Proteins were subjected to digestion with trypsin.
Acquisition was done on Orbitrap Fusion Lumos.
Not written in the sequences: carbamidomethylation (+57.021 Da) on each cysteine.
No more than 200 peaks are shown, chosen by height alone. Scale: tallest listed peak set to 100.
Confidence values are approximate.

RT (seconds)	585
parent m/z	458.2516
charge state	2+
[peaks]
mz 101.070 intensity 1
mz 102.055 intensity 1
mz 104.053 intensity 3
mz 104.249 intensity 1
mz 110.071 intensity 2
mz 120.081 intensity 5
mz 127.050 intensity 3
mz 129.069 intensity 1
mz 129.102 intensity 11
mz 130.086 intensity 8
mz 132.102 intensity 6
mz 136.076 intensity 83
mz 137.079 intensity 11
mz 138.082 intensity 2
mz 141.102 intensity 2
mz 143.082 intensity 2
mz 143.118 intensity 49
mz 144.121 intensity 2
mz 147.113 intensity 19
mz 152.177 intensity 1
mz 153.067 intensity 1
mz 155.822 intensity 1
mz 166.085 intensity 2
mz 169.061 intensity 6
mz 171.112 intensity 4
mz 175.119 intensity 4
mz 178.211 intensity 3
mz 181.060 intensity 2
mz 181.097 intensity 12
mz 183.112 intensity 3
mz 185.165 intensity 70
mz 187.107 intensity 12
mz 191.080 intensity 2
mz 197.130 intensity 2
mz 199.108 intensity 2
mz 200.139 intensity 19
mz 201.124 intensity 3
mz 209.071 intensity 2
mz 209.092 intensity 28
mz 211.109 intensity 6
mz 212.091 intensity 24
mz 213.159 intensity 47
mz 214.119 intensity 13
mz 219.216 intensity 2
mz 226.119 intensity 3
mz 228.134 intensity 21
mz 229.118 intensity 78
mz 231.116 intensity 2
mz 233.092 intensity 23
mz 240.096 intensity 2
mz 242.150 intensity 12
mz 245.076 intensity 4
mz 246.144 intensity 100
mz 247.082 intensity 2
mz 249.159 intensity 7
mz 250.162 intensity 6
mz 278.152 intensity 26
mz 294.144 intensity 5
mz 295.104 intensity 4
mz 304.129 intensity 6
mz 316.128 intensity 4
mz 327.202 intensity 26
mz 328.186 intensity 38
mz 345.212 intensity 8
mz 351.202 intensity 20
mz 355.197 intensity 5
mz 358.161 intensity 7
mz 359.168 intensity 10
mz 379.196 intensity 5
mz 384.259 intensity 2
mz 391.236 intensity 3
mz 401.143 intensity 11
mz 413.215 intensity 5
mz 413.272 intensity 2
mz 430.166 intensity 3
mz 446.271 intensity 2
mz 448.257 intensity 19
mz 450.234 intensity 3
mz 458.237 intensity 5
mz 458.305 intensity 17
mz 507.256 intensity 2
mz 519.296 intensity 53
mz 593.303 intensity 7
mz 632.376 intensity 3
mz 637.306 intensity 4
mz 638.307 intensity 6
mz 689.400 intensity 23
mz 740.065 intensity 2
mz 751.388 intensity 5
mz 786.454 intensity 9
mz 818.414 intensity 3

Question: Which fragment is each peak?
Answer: 147.113 y_1+ +K, 278.152 y_2+ +M, 391.236 y_3+ +L, 448.257 y_4+ +G, 519.296 y_5+ +A, 632.376 y_6+ +I, 689.400 y_7+ +G, 786.454 y_8+ +P, 129.102 y_1-H2O+, 130.086 y_1-NH3+, 209.092 b_2-H2O+, 379.196 b_4-H2O+, 450.234 b_5-H2O+, 507.256 b_6-H2O+, 102.055 a_1+, 199.108 a_2+, 242.150 internal GIA, 104.053 immonium M

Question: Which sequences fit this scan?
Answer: {"EPGIAGLMK": "99%"}

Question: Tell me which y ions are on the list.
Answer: y1, y2, y3, y4, y5, y6, y7 and y8.

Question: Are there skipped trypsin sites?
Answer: Count: 0.

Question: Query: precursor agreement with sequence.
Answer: Taking 458.2520 as the calculated m/z, the error equals -1.0 ppm.

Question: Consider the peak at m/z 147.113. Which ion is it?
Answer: The peak at m/z 147.113 belongs to y_1+, i.e. the last residue (K), charge 1+.